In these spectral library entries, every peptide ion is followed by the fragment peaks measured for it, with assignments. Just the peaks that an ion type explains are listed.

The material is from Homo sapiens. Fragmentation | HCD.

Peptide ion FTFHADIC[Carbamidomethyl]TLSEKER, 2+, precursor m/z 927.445
110.070 68% imm. H; 120.081 37% imm. F;
175.119 31% y1; 209.103 18% internal-HA;
221.128 9% a2; 231.111 11% b2-H2O;
249.122 9% b2; 257.139 17% internal-FH-CO;
285.134 24% internal-FH; 304.160 9% y2;
324.129 11% internal-HAD; 356.170 8% internal-FHA;
378.181 8% b3-H2O; 432.256 17% y3;
505.255 32% a4; 533.250 31% b4;
576.291 14% a5; 604.287 26% b5;
648.330 18% y5; 719.313 33% b6;
729.853 81% y12++; 761.416 9% y6;
803.387 38% y13++; 832.398 14% b7;
853.908 11% y14++; 862.461 18% y7;
918.438 22% p-H2O++; 1022.491 53% y8;
1135.576 45% y9; 1250.602 78% y10;
1321.640 100% y11; 1458.698 19% y12
Conf.: 99%